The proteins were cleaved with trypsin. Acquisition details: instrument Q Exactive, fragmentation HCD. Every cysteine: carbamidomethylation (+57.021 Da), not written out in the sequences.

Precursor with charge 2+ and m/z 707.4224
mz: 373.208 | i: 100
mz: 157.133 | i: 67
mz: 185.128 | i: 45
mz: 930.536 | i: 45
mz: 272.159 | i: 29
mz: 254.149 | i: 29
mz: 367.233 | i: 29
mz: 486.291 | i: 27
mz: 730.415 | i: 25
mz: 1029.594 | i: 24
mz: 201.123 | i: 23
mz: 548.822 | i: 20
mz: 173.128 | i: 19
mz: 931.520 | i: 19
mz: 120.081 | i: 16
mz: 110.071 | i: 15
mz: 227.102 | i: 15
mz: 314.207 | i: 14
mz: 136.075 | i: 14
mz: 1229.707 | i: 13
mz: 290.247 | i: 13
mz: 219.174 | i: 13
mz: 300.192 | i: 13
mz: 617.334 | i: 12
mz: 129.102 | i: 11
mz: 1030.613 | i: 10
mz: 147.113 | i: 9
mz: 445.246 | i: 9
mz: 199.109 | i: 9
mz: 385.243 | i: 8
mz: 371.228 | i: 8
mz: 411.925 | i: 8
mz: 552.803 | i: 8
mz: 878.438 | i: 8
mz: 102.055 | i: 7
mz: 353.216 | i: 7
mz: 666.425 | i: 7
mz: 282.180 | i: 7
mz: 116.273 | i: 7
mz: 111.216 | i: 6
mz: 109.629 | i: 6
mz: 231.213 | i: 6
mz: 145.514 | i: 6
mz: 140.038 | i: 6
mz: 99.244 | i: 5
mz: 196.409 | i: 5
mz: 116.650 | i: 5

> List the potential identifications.
AISLVSLLMLPEK
Confidence in the match: confident, 99%

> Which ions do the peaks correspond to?
Imm-E 102.055
y1-H2O 129.102
y1 147.113
a2 157.133
int(IS-CO) 173.128
b2 185.128
int(PE-CO) 199.109
int(IS) 201.123
int(PE) 227.102
b3-H2O 254.149
b3 272.159
int(SLV-H2O) 282.180
int(SLV) 300.192
int(ISL) 314.207
b4-H2O 367.233
y3 373.208
b4 385.243
int(SLLM) 445.246
y4 486.291
y5 617.334
b7-H2O 666.425
y6 730.415
y8 930.536
y9 1029.594
y11 1229.707

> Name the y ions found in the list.
y1, y3, y4, y5, y6, y8, y9 and y11.

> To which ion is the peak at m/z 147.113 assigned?
m/z 147.113 = y1; the last residue (K), charge 1+.

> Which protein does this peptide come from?
Probable beta-D-xylosidase 6 (BXL6, Q9LXA8, Arabidopsis thaliana), residues 53 to 65.